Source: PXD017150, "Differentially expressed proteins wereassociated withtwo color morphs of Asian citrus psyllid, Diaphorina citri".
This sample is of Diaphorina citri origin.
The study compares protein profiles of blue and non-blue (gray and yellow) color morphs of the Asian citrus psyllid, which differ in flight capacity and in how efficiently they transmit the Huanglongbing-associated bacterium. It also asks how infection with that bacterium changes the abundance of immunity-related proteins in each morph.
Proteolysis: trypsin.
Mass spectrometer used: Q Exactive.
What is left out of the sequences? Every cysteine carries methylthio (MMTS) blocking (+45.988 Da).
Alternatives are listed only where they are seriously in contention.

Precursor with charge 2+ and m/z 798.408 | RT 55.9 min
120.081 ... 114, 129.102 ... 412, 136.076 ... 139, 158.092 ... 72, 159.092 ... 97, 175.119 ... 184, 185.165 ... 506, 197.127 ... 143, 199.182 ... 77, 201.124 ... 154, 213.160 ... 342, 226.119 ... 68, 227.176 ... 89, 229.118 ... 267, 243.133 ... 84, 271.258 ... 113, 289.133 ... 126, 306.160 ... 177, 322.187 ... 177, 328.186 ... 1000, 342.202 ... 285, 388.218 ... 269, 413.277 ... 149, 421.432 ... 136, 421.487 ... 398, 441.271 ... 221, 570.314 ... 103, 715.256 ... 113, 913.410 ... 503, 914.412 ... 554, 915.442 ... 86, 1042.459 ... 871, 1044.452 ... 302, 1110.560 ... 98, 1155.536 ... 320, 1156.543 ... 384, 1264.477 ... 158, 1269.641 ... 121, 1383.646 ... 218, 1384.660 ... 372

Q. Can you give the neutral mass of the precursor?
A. Multiplying (m/z − 1.00728) by 2 gives a neutral mass of 1594.801 Da.

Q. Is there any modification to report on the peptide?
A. The answer is no.

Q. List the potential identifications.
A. VLDLIEGNQYEFR
Confidence in the match: 99%
Alternatives: n/a

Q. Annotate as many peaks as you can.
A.
mz,ion
175.119,y1 +R
322.187,y2 +F
913.410,y7
1042.459,y8 +E
1155.536,y9 +I
1383.646,y11 +DL
213.160,b2 +VL
328.186,b3 +D
441.271,b4 +L
158.092,y1-NH3
185.165,a2
413.277,a4
199.182,internal LI-CO
201.124,internal LD-CO
227.176,internal LI
229.118,internal LD
243.133,internal IE
342.202,internal LDL
120.081,Imm-F
136.076,Imm-Y
914.412,y7 13C
1156.543,y9 13C

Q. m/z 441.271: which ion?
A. m/z 441.271 = b4; the first 4 residues (VLDL), charge 1+.

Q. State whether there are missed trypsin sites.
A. No, none.